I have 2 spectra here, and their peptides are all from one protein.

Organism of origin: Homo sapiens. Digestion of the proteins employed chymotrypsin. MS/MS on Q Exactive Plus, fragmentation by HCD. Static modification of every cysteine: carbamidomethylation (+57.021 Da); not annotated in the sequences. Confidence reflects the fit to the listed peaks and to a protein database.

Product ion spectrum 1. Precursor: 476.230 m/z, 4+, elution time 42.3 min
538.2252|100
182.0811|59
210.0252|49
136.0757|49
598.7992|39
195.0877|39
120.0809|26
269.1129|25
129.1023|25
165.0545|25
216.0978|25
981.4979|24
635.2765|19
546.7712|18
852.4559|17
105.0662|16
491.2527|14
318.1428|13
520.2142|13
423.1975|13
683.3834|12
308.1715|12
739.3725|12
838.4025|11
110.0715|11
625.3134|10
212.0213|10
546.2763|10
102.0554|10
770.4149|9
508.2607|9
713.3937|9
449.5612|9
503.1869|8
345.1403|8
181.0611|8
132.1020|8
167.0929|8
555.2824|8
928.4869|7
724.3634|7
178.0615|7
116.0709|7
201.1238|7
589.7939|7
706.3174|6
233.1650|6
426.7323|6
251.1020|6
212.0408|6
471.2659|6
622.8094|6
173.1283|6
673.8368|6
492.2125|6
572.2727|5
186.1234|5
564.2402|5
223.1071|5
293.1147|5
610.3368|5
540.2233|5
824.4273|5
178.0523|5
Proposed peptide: GHLDDPASQEIERGKSY (confidence 99%)
Identified fragments:
538.2252|100 (b_5)
182.0811|59 (y_1)
210.0252|49 (none)
136.0757|49 (imm. Y)
598.7992|39 (y_10²⁺)
195.0877|39 (b_2)
120.0809|26 (none)
269.1129|25 (y_2)
129.1023|25 (none)
165.0545|25 (none)
216.0978|25 (int SQ)
981.4979|24 (y_8)
635.2765|19 (b_6)
546.7712|18 (y_9-NH3²⁺)
852.4559|17 (y_7)
105.0662|16 (none)
491.2527|14 (y_8²⁺)
318.1428|13 (b_6²⁺)
520.2142|13 (b_5-H2O)
423.1975|13 (b_4)
683.3834|12 (none)
308.1715|12 (b_3)
739.3725|12 (y_6)
838.4025|11 (none)
110.0715|11 (imm. H)
625.3134|10 (y_11-H2O²⁺)
212.0213|10 (none)
546.2763|10 (y_9-H2O²⁺)
102.0554|10 (imm. E)
770.4149|9 (none)
508.2607|9 (none)
713.3937|9 (none)
449.5612|9 (none)
503.1869|8 (none)
345.1403|8 (int SQE)
181.0611|8 (none)
132.1020|8 (none)
167.0929|8 (a_2)
555.2824|8 (y_9²⁺)
928.4869|7 (none)
724.3634|7 (none)
178.0615|7 (none)
116.0709|7 (none)
201.1238|7 (none)
589.7939|7 (y_10-H2O²⁺)
706.3174|6 (b_7)
233.1650|6 (none)
426.7323|6 (y_7²⁺)
251.1020|6 (y_2-H2O)
212.0408|6 (none)
471.2659|6 (int ERGK)
622.8094|6 (none)
173.1283|6 (none)
673.8368|6 (y_12-H2O²⁺)
492.2125|6 (none)
572.2727|5 (none)
186.1234|5 (int GK)
564.2402|5 (none)
223.1071|5 (none)
293.1147|5 (none)
610.3368|5 (none)
540.2233|5 (none)
824.4273|5 (none)
178.0523|5 (none)

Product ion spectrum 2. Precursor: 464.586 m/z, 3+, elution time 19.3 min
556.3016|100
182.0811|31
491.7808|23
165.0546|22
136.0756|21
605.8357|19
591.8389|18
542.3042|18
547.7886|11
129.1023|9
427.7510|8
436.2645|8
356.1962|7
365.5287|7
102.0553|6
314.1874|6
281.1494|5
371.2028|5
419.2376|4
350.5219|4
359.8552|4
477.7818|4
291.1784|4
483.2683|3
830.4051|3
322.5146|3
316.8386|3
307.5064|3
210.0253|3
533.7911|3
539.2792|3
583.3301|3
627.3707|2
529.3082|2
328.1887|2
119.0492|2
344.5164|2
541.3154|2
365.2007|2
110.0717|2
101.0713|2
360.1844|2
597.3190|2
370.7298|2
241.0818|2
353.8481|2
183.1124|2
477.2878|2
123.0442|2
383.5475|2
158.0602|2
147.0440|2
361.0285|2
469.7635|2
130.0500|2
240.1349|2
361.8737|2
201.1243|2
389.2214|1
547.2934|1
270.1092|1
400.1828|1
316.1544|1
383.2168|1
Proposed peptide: RRAKDINQEVY (confidence 99%)
Identified fragments:
556.3016|100 (b_9²⁺)
182.0811|31 (y_1)
491.7808|23 (b_8²⁺)
165.0546|22 (none)
136.0756|21 (imm. Y)
605.8357|19 (b_10²⁺)
591.8389|18 (none)
542.3042|18 (none)
547.7886|11 (b_9-NH3²⁺)
129.1023|9 (none)
427.7510|8 (b_7²⁺)
436.2645|8 (none)
356.1962|7 (none)
365.5287|7 (none)
102.0553|6 (imm. E)
314.1874|6 (b_5²⁺)
281.1494|5 (y_2)
371.2028|5 (none)
419.2376|4 (b_7-NH3²⁺)
350.5219|4 (none)
359.8552|4 (none)
477.7818|4 (none)
291.1784|4 (none)
483.2683|3 (b_8-NH3²⁺)
830.4051|3 (none)
322.5146|3 (none)
316.8386|3 (none)
307.5064|3 (none)
210.0253|3 (none)
533.7911|3 (none)
539.2792|3 (none)
583.3301|3 (none)
627.3707|2 (b_5)
529.3082|2 (none)
328.1887|2 (none)
119.0492|2 (none)
344.5164|2 (none)
541.3154|2 (none)
365.2007|2 (none)
110.0717|2 (none)
101.0713|2 (imm. Q)
360.1844|2 (none)
597.3190|2 (b_10-NH3²⁺)
370.7298|2 (b_6²⁺)
241.0818|2 (none)
353.8481|2 (none)
183.1124|2 (none)
477.2878|2 (none)
123.0442|2 (none)
383.5475|2 (none)
158.0602|2 (none)
147.0440|2 (none)
361.0285|2 (none)
469.7635|2 (none)
130.0500|2 (none)
240.1349|2 (none)
361.8737|2 (none)
201.1243|2 (none)
389.2214|1 (none)
547.2934|1 (b_9-H2O²⁺)
270.1092|1 (none)
400.1828|1 (none)
316.1544|1 (none)
383.2168|1 (none)

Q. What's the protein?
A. Aconitate hydratase, mitochondrial (ACO2, Q99798).

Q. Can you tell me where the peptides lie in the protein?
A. GHLDDPASQEIERGKSY (72-88), RRAKDINQEVY (141-151).

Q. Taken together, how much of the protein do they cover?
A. Residue count: 28 covered of 780 total (4%).